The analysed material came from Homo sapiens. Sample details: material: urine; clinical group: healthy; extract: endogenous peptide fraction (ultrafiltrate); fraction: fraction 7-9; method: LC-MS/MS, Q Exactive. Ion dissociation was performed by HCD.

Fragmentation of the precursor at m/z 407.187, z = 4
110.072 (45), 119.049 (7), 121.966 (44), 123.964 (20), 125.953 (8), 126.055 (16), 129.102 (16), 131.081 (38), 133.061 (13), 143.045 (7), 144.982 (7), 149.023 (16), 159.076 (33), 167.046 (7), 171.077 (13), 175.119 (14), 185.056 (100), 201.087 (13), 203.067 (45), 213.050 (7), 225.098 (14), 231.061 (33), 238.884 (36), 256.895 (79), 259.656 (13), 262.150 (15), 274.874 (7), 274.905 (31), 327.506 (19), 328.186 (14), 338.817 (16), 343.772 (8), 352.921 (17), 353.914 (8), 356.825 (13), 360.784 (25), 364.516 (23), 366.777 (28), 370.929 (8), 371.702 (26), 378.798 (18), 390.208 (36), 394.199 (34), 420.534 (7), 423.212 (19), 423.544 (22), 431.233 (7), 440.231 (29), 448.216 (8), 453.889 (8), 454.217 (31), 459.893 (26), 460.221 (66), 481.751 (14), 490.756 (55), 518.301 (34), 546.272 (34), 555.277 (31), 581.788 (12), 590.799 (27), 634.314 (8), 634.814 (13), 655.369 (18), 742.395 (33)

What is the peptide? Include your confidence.
DDQSAETHSHKQSR (confident)

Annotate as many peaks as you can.
490.76 is y8^2+; 203.07 is a2; 110.07 is immonium H; 131.08 is int. SA-CO; 390.21 is y3; 546.27 is y9-H2O^2+; 518.30 is y4; 394.20 is y10^3+; 742.40 is y6; 159.08 is int. SA; 231.06 is b2; 555.28 is y9^2+; 440.23 is y7^2+; 590.80 is y10^2+; 371.70 is y6^2+; 423.54 is y11^3+ isotope; 423.21 is y11^3+; 327.51 is y8^3+; 655.37 is y5; 262.15 is y2; 175.12 is y1; 225.10 is int. HS; 481.75 is y8-H2O^2+; 328.19 is y5^2+; 201.09 is int. AE; 259.66 is y4^2+; 581.79 is y10-H2O^2+; 634.31 is y11^2+; 213.05 is b2-H2O

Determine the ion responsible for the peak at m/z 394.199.
The identity of the m/z 394.199 peak is y10^3+: the last 10 residues (AETHSHKQSR), charge 3+.

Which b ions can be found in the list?
b2.